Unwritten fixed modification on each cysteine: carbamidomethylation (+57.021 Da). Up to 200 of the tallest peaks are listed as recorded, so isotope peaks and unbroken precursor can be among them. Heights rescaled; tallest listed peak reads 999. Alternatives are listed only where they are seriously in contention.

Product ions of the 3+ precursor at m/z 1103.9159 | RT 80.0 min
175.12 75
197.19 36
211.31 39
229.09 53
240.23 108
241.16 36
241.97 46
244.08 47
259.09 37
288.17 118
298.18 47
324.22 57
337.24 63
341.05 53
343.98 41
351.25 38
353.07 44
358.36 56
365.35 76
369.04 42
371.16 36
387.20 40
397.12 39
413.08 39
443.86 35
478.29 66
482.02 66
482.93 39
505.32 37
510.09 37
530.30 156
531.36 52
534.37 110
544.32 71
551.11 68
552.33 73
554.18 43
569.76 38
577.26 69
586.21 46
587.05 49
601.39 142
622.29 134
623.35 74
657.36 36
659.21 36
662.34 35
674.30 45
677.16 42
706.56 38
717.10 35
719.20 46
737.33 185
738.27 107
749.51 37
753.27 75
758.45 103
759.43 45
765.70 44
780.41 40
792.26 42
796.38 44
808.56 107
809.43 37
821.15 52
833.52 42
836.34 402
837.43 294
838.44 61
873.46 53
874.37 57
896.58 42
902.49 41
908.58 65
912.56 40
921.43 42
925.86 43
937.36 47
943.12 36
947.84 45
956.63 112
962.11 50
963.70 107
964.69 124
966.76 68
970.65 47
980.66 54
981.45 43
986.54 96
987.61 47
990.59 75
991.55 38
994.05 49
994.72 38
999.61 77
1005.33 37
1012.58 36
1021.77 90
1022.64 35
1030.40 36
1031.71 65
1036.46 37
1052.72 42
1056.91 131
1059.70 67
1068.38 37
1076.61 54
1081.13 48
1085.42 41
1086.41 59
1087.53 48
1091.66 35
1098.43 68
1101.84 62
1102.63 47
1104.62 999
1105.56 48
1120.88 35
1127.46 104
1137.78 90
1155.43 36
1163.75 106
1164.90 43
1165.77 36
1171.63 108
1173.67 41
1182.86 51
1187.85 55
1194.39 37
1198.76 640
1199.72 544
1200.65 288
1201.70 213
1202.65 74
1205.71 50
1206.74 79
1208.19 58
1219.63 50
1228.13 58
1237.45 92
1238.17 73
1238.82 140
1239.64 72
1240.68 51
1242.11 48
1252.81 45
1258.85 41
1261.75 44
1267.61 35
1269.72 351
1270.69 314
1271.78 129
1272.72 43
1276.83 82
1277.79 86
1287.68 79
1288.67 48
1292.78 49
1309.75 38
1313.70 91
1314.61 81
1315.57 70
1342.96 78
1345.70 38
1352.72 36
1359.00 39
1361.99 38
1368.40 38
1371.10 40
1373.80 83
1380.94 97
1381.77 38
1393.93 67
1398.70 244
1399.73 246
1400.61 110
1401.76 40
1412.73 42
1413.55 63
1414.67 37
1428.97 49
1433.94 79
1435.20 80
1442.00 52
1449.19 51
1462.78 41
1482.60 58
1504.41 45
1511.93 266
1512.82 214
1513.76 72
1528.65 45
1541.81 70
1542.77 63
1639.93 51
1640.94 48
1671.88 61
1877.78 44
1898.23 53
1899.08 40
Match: AGVGEHADVPGPIIVEEKLEAPDIDLDLELR
ID confidence: 99%
Modified residues: none
Monoisotopic mass: 3308.7140 Da
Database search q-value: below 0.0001
Taxon: Homo sapiens
Precursor neutral mass: 3308.726 Da
Order taken from the database: A1-A7, P10-P12, K18-L19, P22-D23, L26-D27, L28-E29
Peaks accounted for:
175.12 y1 +R
288.17 y2 +L
530.30 y4 +LE
758.45 y6 +LD
873.46 y7 +D
986.54 y8 +I
1198.76 y10 +PD
1269.72 y11 +A
1398.70 y12 +E
1639.93 y14 +KL
1238.17 y22(2+)
1287.68 y23(2+) +V
622.29 b7
737.33 b8 +D
544.32 b12(2+)
1313.70 b14 +II
657.36 b14(2+)
1412.73 b15 +V
956.63 b19(2+)
1276.83 b25(2+)
836.34 b9 or b17(2+)
1511.93 b29(2+) or y13
531.36 y4 isotope
738.27 b8 isotope
759.43 y6 isotope
987.61 y8 isotope
1199.72 y10 isotope
1270.69 y11 isotope
1314.61 b14 isotope
1399.73 y12 isotope
1640.94 y14 isotope

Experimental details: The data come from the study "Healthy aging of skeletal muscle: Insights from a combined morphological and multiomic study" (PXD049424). Organism of origin: Homo sapiens. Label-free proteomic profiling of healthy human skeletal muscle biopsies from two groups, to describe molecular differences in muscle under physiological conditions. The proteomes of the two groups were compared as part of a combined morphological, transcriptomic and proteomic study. For digestion, trypsin was used. The peptide ions were fragmented by HCD; the mass spectrometer was Orbitrap Fusion Lumos. The fragment scans are low resolution (about ±0.5 m/z).